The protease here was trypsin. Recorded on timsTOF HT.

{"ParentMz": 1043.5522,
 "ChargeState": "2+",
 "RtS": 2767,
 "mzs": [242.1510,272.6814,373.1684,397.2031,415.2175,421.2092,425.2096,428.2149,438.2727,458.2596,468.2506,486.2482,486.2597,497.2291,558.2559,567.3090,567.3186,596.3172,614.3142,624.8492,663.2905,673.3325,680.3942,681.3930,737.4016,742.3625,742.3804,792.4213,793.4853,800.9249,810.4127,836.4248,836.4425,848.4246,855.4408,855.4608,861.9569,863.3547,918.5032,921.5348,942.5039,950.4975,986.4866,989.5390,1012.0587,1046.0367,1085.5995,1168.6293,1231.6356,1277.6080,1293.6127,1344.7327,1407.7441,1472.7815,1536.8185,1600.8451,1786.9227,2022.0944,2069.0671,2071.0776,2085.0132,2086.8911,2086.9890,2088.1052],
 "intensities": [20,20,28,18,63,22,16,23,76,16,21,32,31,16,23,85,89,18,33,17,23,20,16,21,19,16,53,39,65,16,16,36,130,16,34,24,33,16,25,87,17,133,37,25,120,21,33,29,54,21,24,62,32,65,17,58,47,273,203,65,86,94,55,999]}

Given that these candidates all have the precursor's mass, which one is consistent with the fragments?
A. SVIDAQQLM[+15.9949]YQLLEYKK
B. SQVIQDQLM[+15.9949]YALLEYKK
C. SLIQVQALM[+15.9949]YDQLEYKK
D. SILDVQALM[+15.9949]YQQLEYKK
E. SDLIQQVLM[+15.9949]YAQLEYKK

Answer A: SVIDAQQLM[+15.9949]YQLLEYKK.

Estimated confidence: 0.99
Assignments:
mz,ion
397.2031,b4-H2O
415.2175,b4
421.2092,int(EYK)
428.2149,int(IDAQ)
438.2727,y3
458.2596,a5
468.2506,b5-H2O
486.2597,b5
567.3090,y4
614.3142,b6
680.3942,y5
742.3804,b7
792.4213,y12-NH3 2+
793.4853,y6
800.9249,y12 2+
836.4425,y13 2+
855.4608,b8
918.5032,y15-CH4SO 2+
921.5348,y7
950.4975,y15 2+
1231.6356,y9
1293.6127,b11
1344.7327,y10
1472.7815,y11
1600.8451,y12
1786.9227,y14